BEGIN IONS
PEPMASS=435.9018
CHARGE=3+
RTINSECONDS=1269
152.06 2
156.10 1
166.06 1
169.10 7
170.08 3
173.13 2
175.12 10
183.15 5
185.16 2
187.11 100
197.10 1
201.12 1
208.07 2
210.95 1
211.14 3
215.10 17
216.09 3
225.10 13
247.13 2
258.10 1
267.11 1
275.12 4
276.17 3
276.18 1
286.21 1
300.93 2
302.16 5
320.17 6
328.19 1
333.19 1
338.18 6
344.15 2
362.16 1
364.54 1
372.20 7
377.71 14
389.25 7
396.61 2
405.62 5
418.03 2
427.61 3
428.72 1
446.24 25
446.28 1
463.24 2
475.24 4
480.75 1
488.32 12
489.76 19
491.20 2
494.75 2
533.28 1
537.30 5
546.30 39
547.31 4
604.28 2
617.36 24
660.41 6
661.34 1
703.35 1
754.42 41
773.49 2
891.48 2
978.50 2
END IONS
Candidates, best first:
1. DVLSHHEVLTR | 0.99
Elemental formula: C56H92N18O18; Monoisotopic mass: 1304.6837 Da; Precursor mass error: -0.1 ppm; Intensity explained: 81%; Bond coverage: 9 of 10
Peak assignments:
internal LS-CO: 173.13
y1: 175.12
a2: 187.11
internal SH-CO: 197.10
internal LS: 201.12
b2: 215.10
internal SH: 225.10
internal HH-CO: 247.13
internal HE: 267.11
internal HH: 275.12
y2: 276.17
internal LSH-H2O: 320.17
b3: 328.19
internal LSH: 338.18
internal SHH-H2O: 344.15
internal SHH: 362.16
y9³⁺: 364.54
y6²⁺: 377.71
y3: 389.25
y7²⁺: 446.24
internal LSHH: 475.24
y8-H2O²⁺: 480.75
y4: 488.32
y8²⁺: 489.76
internal SHHE: 491.20
y9-H2O²⁺: 537.30
y9²⁺: 546.30
y5: 617.36
y6: 754.42
y7: 891.48
y8: 978.50

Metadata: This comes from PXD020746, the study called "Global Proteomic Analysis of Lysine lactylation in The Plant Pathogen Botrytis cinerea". Sample details: organism: Botrytis cinerea; strain: B05.10; material: mycelium; genotype: wild type; medium: YEPD; extract: anti-lactyllysine enriched tryptic peptides. The protease used was trypsin. Mass spectrometer: Q Exactive HF. Fragmentation method: HCD.